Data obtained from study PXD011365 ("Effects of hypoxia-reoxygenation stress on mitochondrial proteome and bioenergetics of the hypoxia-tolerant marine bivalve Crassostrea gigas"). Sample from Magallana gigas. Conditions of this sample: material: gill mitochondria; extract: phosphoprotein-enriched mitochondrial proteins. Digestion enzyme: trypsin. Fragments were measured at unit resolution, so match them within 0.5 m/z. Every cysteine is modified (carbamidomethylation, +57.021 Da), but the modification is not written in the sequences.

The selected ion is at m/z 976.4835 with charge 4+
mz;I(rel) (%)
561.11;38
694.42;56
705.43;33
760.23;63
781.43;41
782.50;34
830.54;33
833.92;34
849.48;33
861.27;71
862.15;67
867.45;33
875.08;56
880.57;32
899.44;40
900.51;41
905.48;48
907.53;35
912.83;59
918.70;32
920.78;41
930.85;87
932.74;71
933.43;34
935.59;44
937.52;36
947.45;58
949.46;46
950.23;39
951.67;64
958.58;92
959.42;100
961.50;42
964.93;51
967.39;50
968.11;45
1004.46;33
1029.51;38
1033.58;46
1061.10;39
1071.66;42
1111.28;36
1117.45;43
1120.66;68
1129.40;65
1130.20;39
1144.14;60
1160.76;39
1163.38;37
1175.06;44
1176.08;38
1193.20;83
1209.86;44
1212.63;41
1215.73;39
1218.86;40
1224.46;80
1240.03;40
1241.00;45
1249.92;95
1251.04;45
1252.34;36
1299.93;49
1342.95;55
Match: DIRPEAVPEIVSVLQDWCTGCEAMLQSIETQISK [0.90]
Calculated mass: 3901.8900 Da
Precursor error: +3.8 ppm
Explained intensity: 18%
Measured neutral mass: 3901.905 Da
Annotated peaks: 1249.92: y21(2+) | 1193.20: y20(2+) | 1120.66: b10 | 1129.40: y19(2+) | 1342.95: y23(2+) | 905.48: y8 | 1033.58: y9 | 1071.66: y18(2+) | 781.43: b7 | 705.43: y6